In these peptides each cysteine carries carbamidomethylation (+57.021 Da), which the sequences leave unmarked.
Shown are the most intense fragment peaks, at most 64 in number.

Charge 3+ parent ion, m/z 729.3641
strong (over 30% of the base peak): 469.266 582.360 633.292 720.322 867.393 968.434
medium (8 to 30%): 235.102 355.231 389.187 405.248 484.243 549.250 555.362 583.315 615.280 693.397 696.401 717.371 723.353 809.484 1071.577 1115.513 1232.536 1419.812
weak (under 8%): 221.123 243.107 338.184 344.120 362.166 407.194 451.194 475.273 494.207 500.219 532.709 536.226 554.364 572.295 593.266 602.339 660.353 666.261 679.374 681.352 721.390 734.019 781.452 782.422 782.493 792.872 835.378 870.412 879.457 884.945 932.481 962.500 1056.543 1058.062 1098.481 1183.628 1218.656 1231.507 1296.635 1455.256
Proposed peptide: ILQNIQVFDFTFSPEEMK (confidence 99%)
PTMs: none; Chemical formula: C101H152N22O30S; Monoisotopic mass: 2185.0765 Da; Matched intensity: 57%; Cleavages seen: 9 of 17; Protein match: Aldo-keto reductase family 1 member A1 (Akr1a1, Q9JII6); Species: Mus musculus; Precursor neutral mass: 2185.070 Da; Residues whose order the peaks leave open: I1-Q3, N4-I5, Q6-V7, F8-D9, P14-E15, E16-K18
Peaks accounted for: y3 at 407.19 | y5 at 633.29 | y6 at 720.32 | y7 at 867.39 | y8 at 968.43 | y9 at 1115.51 | b3 at 355.23 | b5 at 582.36 | b7 at 809.48 | b9 at 1071.58 | b10 at 1218.66 | y3-H2O at 389.19 | y5-H2O at 615.28 | y9-NH3 at 1098.48 | y9-H2O^2+ at 549.25 | b6-NH3 at 693.40 | a5 at 554.36 | precursor-H2O^3+ at 723.35 | internal QN at 243.11

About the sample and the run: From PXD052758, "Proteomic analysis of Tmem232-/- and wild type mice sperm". The sample analysed here came from Mus musculus. Recorded for this sample: material: sperm from caudal epididymis; time: 8 weeks old; multiplexed genotypes: Tmem232 knockout and wild type. The peptides come from proteins digested with trypsin. The experiment used timsTOF Pro as its mass spectrometer. The software merged each recognised isotope cluster into one peak at charge 1.